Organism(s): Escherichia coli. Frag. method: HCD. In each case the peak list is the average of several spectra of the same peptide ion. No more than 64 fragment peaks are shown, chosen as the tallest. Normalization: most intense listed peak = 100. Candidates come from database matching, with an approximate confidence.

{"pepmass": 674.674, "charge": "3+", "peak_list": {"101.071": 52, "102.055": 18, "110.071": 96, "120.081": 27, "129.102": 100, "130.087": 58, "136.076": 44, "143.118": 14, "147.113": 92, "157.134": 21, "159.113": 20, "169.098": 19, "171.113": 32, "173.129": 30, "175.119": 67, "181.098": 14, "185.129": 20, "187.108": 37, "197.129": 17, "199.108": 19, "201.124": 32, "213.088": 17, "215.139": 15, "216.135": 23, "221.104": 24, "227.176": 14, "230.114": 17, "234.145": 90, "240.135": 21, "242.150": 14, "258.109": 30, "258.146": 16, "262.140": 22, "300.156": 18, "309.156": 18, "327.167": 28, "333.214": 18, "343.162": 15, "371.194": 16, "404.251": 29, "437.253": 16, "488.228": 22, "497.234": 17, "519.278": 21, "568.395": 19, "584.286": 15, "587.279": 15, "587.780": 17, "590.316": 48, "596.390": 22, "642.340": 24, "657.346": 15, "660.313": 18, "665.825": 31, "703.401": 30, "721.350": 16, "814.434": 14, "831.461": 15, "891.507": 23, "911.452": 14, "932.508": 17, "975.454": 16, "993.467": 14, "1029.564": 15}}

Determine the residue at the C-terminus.
K (lysine).

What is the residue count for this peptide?
Number of residues: 19.

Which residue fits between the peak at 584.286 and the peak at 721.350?
Gap 137.064: histidine (H), residue mass 137.059.

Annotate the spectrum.
imm(Q) 101.07 | imm(H) 110.07 | y1-H2O 129.10 | y1-NH3 130.09 | AV-CO internal 143.12 | y1 147.11 | IA-CO internal 157.13 | a2 159.11 | b2-H2O 169.10 | AV internal 171.11 | SL-CO internal 173.13 | PT-H2O internal 181.10 | IA internal 185.13 | b2 187.11 | PT internal 199.11 | SL internal 201.12 | y2-H2O 216.14 | TQ internal 230.11 | y2 234.15 | AVS-H2O internal 240.14 | QI internal 242.15 | ADA internal 258.11 | AVS internal 258.15 | IAD internal 300.16 | PTQ-H2O internal 309.16 | PTQ internal 327.17 | y3 333.21 | GSPT internal 343.16 | IADA internal 371.19 | y4 404.25 | b4 437.25 | b9-H2O++ 488.23 | b9++ 497.23 | y5 519.28 | b5 584.29 | b11-H2O++ 587.28 | b11-H2O++ iso1 587.78 | y6 590.32 | y13-H2O++ 642.34 | b6-CH4SO 657.35 | b12++ 660.31 | y7 703.40 | b6 721.35 | y8-NH3 814.43 | y8 831.46 | y9 932.51 | b9-H2O 975.45 | b9 993.47 | y10 1029.56

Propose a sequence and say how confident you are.
VSLHM[+15.9949]HQGSPTQIADAVSK
Confidence: secure, 99%
Next best: n/a

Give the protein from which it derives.
HTH-type transcriptional regulator CysB (cysB, P0A9F3), residues 122 to 140.

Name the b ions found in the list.
b2, b4, b5, b6, b9 and b12.